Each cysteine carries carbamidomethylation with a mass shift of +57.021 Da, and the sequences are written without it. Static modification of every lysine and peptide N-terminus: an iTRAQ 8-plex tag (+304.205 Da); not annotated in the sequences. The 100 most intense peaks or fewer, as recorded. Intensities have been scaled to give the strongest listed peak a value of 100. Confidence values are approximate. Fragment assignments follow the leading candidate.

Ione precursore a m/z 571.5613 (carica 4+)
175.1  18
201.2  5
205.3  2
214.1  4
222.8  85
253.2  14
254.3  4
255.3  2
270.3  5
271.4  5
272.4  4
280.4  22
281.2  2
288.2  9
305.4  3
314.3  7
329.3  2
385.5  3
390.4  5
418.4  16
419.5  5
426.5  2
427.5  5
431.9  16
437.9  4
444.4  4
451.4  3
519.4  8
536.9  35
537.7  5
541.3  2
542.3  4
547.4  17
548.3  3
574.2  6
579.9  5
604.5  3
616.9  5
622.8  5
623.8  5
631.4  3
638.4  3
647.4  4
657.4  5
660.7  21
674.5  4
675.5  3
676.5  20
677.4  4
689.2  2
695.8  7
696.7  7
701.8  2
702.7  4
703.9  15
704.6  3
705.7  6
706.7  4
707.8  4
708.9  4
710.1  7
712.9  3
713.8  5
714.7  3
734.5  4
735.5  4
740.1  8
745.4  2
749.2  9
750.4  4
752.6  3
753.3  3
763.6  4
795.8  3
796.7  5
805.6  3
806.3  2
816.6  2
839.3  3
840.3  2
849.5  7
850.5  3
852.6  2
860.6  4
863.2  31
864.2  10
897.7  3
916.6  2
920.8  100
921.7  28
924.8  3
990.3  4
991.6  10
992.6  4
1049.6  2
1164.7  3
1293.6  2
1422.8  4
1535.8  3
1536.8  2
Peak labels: b13++ at 920.8, y3++ at 222.8, y13+++ at 536.9, b12++ at 863.2, y4++ at 280.4, b3 at 676.5, y1 at 175.1, b2 at 547.4, b1 at 418.4, y10+++ at 431.9, b6 at 991.6, b10++ at 749.2, b10-H2O++ at 740.1, a2 or y8++ at 519.4, y2-NH3 at 314.3, y5-NH3 at 657.4, a1 at 390.4, b1 isotope at 419.5, b6 isotope at 992.6, b3 isotope at 677.4, y3 at 444.4, b4 at 763.6, y5 at 674.5, y4-NH3 at 542.3, b2 isotope at 548.3, b11++ at 805.6, b4-H2O at 745.4, y4-H2O at 541.3
Rank 1: IEESIDRVYSLDDIRR (prob. 99%)
Calculated monoisotopic mass: 2282.2173 Da | Cleavages seen: 10 of 15 | Source protein: DNA replication licensing factor MCM6 (Mcm6, Q62724) | Location: 245-260 | Precursor neutral mass: 2282.216 Da

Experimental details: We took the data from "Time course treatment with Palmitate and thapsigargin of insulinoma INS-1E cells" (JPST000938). Source organism: Rattus rattus. Recorded for this sample: material: INS-1E insulinoma cells; strain: INS-1E. The enzyme used for digestion was trypsin. Fragmentation: CID; instrument: LTQ Orbitrap Velos. Fragment m/z values are accurate only to about 0.5.